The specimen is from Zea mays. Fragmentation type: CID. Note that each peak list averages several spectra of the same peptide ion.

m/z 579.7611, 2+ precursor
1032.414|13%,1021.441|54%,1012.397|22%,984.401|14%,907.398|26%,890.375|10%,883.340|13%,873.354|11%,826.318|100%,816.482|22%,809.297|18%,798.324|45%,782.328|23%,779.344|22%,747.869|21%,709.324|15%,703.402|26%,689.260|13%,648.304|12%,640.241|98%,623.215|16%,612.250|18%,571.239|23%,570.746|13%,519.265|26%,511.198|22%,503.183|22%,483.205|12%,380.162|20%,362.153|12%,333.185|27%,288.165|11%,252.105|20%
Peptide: HNQMEWWK (0.99)
Monoisotopic mass: 1157.5076 Da | Share of listed intensity explained: 80% | Bond coverage: 7 of 7 | Residues the ladder does not order: none
Matched peaks:
252.105 → b2
333.185 → y2
362.153 → b3-H2O
380.162 → b3
483.205 → a4
503.183 → internal NQME
511.198 → b4
519.265 → y3
570.746 → precursor-H2O(2+)
571.239 → precursor-NH3(2+)
612.250 → a5
623.215 → b5-NH3
640.241 → b5
648.304 → y4
779.344 → y5
798.324 → a6
809.297 → b6-NH3
826.318 → b6
890.375 → y6-NH3
907.398 → y6
984.401 → a7
1012.397 → b7
1021.441 → y7